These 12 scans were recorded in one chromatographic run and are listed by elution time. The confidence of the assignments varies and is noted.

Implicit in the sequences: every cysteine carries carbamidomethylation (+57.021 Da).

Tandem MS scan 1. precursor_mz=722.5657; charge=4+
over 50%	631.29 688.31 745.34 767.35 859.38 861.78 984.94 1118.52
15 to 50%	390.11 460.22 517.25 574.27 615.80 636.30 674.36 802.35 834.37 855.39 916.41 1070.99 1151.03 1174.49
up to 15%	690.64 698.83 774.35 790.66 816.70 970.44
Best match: AHT(ph)PTPGIYM(ox)GRPTHSGGGGGGGGGGGGGGGGR, low or AHTPT(ph)PGIYM(ox)GRPTHSGGGGGGGGGGGGGGGGR, very low
Positional isomers that this scan does not fully resolve.
Peak annotations (top candidate):
b3: 390.11
y6: 460.22
y7: 517.25
y8: 574.27
y9: 631.29
y10: 688.31
y11: 745.34
y28+++: 767.35
y12: 802.35
b8: 855.39
y13: 859.38
y14: 916.41
y18: 1174.49

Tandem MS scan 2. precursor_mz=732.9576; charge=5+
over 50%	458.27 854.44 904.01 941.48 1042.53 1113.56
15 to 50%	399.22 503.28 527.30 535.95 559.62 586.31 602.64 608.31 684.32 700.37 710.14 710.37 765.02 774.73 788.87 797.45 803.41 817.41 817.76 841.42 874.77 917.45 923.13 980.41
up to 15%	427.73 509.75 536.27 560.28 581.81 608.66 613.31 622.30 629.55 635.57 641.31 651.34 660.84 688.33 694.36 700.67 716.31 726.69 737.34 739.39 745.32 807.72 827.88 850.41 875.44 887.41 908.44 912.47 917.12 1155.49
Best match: S(ph)RGPPRPRPAPAVGEAEDKENQQATSGPNQPSVR, high
Molecular formula: C148H243N52O55P
Backbone bonds with an ion: 13 of 33
Residues whose order the peaks leave open: S1-A12, G14-E15, D18-E20, N21-Q23, N29-Q30, P31-R34
Peak annotations:
y7++: 399.22
y8++: 427.73
y4: 458.27
b16+++: 559.62
b17+++: 602.64
b12++: 660.84
y6: 700.37
b13++: 710.37
b20+++: 726.69
b15++: 803.41
y8: 854.44
y9: 941.48
y10: 1042.53
y11: 1113.56

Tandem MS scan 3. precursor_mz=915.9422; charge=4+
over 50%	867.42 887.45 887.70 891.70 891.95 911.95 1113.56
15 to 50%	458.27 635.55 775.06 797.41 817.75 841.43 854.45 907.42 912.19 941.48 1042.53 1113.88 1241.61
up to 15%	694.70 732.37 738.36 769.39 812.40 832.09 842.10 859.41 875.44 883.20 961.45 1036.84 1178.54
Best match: S(ph)RGPPRPRPAPAVGEAEDKENQQATSGPNQPSVR, low
Peak annotations:
y4: 458.27
y8: 854.45
b25+++: 907.42
b18-H3PO4++: 911.95
y9: 941.48
y10: 1042.53
y11: 1113.56
y12: 1241.61

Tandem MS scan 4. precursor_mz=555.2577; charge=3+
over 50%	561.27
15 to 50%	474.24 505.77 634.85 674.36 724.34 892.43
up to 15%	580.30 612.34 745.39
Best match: AGGGGGLGAGS(ph)PALSGGQGR, high
Molecular formula: C63H107N24O27P
Backbone bonds with an ion: 4 of 19
Residues whose order the peaks leave open: A1-P12, G16-R20
Peak annotations:
y5: 474.24
y6: 561.27
y7: 674.36
b11-H3PO4: 724.34
y8: 745.39
b13-H3PO4: 892.43

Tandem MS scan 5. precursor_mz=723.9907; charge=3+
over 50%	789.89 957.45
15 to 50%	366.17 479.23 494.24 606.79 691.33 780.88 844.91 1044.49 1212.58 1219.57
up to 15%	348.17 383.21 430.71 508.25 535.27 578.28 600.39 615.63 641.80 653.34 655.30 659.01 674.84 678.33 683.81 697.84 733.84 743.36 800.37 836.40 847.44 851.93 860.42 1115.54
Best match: DLHQPSLS(ph)PASPHSQGFER, high
Molecular formula: C90H137N28O33P
Backbone bonds with an ion: 9 of 18
Residues whose order the peaks leave open: D1-H3, P5-S6, L7-S8, H13-Q15, G16-R19
Peak annotations:
b3-H2O: 348.17
b3: 366.17
y7++: 430.71
y8++: 479.23
b4: 494.24
y4: 508.25
y11++: 606.79
b6: 678.33
parent-H3PO4+++: 691.33
y13-H3PO4++: 697.84
y15-H3PO4++: 789.89
b8-H3PO4: 860.42
y8: 957.45
y9: 1044.49
y10: 1115.54
y11: 1212.58

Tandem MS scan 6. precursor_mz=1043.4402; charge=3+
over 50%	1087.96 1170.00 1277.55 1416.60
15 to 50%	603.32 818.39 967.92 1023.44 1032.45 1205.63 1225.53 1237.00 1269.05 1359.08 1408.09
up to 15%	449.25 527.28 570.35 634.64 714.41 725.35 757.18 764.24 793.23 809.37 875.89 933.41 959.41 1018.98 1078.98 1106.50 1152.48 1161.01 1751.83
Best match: VVDYSQFQES(ph)DDADEDYGRDSGPPTKK, high
Molecular formula: C129H191N34O55P
Backbone bonds with an ion: 7 of 26
Residues whose order the peaks leave open: V1-D3, Y4-S10, A13-D14, E15-D16, Y17-D20, S21-K27
Peak annotations:
y11++: 603.32
y7: 714.41
y13++: 725.35
y15-H2O++: 809.37
y15++: 818.39
y16++: 875.89
y17++: 933.41
y18-H3PO4++: 967.92
y19-H3PO4++: 1032.45
y21-H3PO4++: 1170.00
y11: 1205.63
y23-H3PO4++: 1277.55
y24-H3PO4++: 1359.08
y24++: 1408.09
y25-H3PO4++: 1416.60

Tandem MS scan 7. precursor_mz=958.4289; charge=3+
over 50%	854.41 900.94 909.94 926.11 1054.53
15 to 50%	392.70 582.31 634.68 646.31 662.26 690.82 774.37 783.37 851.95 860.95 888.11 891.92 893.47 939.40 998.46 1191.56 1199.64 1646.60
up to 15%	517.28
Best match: RAPSTS(ph)PSFEGTQETYTVAHEENVR, low or RAPS(ph)TSPSFEGTQETYTVAHEENVR, very low or RAPST(ph)SPSFEGTQETYTVAHEENVR, very low
Positional isomers that this scan does not fully resolve.
Peak annotations (top candidate):
y4: 517.28
b6-H3PO4: 582.31
y5: 646.31
b6-H2O: 662.26
y6: 783.37
y7: 854.41
y9: 1054.53

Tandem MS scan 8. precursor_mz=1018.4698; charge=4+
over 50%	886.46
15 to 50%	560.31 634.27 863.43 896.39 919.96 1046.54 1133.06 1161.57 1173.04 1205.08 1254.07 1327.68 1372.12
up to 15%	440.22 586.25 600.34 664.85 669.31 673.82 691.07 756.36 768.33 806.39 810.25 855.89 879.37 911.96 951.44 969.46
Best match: FYSQQNQPNLDTQSGPESLLNSQS(ph)PESKPQTPSQTK, moderate or FYSQQNQPNLDTQSGPESLLNS(ph)QSPESKPQTPSQTK, very low
Positional isomers that this scan does not fully resolve.
Peak annotations (top candidate):
internal PNLD: 440.22
y5: 560.31
b6: 768.33
y15-H3PO4++: 806.39
y16-H3PO4++: 863.43
b7-NH3: 879.37
y8: 886.46
b7: 896.39
y17-H3PO4++: 919.96
y21-H3PO4++: 1133.06
y22-H3PO4++: 1161.57
y21-H2O++: 1173.04
y23-H3PO4++: 1205.08
y23++: 1254.07
y12: 1327.68

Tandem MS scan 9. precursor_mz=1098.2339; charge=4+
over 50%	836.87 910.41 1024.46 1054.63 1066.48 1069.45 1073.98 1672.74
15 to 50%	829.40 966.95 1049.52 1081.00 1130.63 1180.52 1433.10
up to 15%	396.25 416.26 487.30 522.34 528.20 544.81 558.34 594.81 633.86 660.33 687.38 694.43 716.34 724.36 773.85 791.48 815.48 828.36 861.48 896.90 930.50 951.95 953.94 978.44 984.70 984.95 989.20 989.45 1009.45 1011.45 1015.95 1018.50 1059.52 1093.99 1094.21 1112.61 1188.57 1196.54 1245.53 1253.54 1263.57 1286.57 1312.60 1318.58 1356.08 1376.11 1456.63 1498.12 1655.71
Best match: (pyro)-QVEPPAKKPATPAEDDEDDDIDLFGS(ph)DNEEEDKEAAQLR, very high
Molecular formula: C181H278N47O78P
Backbone bonds with an ion: 15 of 38
Residues whose order the peaks leave open: Q1-P4, P5-K8, P9-T11, P12-D16, E17-D20, I21-D22, L23-S26, N28-E29, Q37-R39
Peak annotations:
y3: 416.26
y4: 487.30
internal PPAKK: 522.34
internal PAEDD: 528.20
y5: 558.34
y6: 687.38
y12++: 716.34
y13++: 773.85
y7: 815.48
b16++: 829.40
y15-H3PO4++: 836.87
b8: 861.48
y16-H3PO4++: 910.41
y8: 930.50
y17-H3PO4++: 966.95
y17++: 1015.95
y18-H3PO4++: 1024.46
b20++: 1066.48
y19-H3PO4++: 1081.00
parent-NH3++++: 1093.99
b11-H2O: 1112.61
b11: 1130.63
b22++: 1180.52
y10: 1188.57
y22-H3PO4++: 1253.54
y35+++: 1318.58
y25-H3PO4++: 1433.10
y15-H3PO4: 1672.74

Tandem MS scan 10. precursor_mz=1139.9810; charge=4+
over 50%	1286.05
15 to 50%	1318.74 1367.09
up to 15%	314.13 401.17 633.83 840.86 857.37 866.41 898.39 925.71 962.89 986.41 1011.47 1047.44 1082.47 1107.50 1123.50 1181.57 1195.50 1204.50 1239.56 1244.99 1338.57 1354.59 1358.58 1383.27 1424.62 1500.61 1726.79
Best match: (ac)-AEASSDPGAEEREELLGPTAQWS(ph)VEDEEEAVHEQCQHER, low or (ac)-AEASSDPGAEEREELLGPT(ph)AQWSVEDEEEAVHEQCQHER, very low
Positional isomers that this scan does not fully resolve.
Peak annotations (top candidate):
b3: 314.13
b4: 401.17
y13++: 840.86
y6: 857.37
y14++: 898.39
y15++: 962.89
y7: 986.41
b21-NH3++: 1082.47
y9-H2O: 1204.50
y22-H3PO4++: 1338.57
y23-H3PO4++: 1367.09
b14: 1500.61
b16: 1726.79

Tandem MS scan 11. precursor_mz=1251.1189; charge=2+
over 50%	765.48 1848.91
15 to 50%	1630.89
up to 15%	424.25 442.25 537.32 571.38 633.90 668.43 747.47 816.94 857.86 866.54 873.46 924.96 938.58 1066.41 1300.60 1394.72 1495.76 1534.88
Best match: ASLVALPEQTAS(ph)EEETPPPLLTK, very low or ASLVALPEQT(ph)ASEEETPPPLLTK, very low
Positional isomers that this scan does not fully resolve.
Peak annotations (top candidate):
b5-H2O: 424.25
y5: 571.38
y6: 668.43
y7-H2O: 747.47
y7: 765.48
y8: 866.54
y17-H3PO4++: 924.96
y17-H3PO4: 1848.91

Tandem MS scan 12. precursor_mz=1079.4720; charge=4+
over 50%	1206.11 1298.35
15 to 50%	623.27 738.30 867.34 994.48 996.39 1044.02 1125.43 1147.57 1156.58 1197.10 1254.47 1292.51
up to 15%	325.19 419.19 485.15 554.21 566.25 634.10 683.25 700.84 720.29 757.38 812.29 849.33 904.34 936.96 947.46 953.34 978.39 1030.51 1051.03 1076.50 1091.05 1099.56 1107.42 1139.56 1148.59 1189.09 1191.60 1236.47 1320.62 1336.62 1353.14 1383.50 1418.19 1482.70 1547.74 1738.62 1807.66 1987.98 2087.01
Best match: NPLPNIDHELQELLIDRGEDVPS(ph)EEEEEEENGFEDR, high
Molecular formula: C178H273N48O75P
Backbone bonds with an ion: 9 of 35
Residues whose order the peaks leave open: N1-L3, P4-E9, L10-E12, L14-D20, P22-N31, E34-R36
Peak annotations:
b3: 325.19
y3: 419.19
y9-NH3++: 554.21
y4: 566.25
y5: 623.27
y11-NH3++: 683.25
b12++: 700.84
y6-NH3: 720.29
b13++: 757.38
y13-NH3++: 812.29
y7-NH3: 849.33
y8-NH3: 978.39
b9: 1030.51
y9-NH3: 1107.42
b20-H2O++: 1147.57
b20++: 1156.58
b21-H2O++: 1197.10
b21++: 1206.11
y10-NH3: 1236.47
b25-H3PO4++: 1418.19
b26-H3PO4++: 1482.70

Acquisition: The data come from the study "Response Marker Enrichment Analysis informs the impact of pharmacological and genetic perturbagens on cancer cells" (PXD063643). Material from Homo sapiens was analysed. Experimental condition: strain: HL-60; material: acute myeloid leukaemia cell line cells; health: acute myeloid leukaemia; treatment: cytarabine; dose: 2 µM; time: 2 h; extract: phosphopeptide enrichment (TiO2). Peptides were generated by digestion with trypsin. The instrument was Q Exactive.